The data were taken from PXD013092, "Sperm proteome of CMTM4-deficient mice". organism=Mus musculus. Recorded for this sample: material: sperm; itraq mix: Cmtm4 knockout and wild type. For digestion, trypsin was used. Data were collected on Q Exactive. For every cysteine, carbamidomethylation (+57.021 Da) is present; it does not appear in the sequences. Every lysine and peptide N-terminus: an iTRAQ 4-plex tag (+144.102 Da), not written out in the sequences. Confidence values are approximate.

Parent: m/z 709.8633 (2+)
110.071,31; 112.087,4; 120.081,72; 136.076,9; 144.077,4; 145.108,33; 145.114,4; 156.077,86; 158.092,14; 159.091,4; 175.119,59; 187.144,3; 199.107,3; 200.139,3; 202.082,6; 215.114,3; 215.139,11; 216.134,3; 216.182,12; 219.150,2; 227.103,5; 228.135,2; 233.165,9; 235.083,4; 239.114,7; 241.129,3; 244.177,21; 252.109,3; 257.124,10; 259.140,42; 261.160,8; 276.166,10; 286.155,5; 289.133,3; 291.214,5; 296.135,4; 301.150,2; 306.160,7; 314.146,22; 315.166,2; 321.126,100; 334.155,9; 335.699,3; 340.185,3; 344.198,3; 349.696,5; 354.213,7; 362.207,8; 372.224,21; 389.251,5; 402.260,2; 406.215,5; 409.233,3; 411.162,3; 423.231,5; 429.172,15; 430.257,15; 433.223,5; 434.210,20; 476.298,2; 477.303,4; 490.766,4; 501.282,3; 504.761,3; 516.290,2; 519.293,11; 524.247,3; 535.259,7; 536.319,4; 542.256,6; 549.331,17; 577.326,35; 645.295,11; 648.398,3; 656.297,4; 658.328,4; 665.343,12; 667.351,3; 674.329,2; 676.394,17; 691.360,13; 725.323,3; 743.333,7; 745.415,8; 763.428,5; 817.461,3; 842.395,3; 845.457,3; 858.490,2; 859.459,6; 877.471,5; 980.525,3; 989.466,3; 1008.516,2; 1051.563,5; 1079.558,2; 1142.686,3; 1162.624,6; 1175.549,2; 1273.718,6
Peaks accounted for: y1 +H (156.08), y2 +T (257.12), y3 +G (314.15), y4 +D (429.17), y5 +I (542.26), y6 +N (656.30), y7 +S (743.33), y8 +V (842.40), y9 +F (989.47), y10 +W (1175.55), b1 +V (244.18), b2 +W (430.26), b3 +F (577.33), b4 +V (676.39), b5 +S (763.43), b6 +N (877.47), y2-H2O (239.11), y3-H2O (296.14), y4-H2O (411.16), y5-H2O (524.25), y7-H2O (725.32), b5-H2O (745.42), b6-H2O (859.46), a1 (216.18), a2 (402.26), a3 (549.33), a4 (648.40), int. NI-CO (200.14), int. SN (202.08), int. NI (228.14), int. VSN (301.15), int. WF-CO (306.16), int. SNI (315.17), int. WF (334.16), int. WFV (433.22), H immonium (110.07), F immonium (120.08), W immonium (159.09), tag ion (145.11)
Sequence: VWFVSNIDGTH
Confidence: secure
Lower-ranked matches: -
PTMs: only the fixed ones
Chemical formula: C63[13C]3H95N16[15N]O18
Theoretical neutral mass: 1417.7112 Da
Mass error: +0.6 ppm
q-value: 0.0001
Stretches of unproven order: none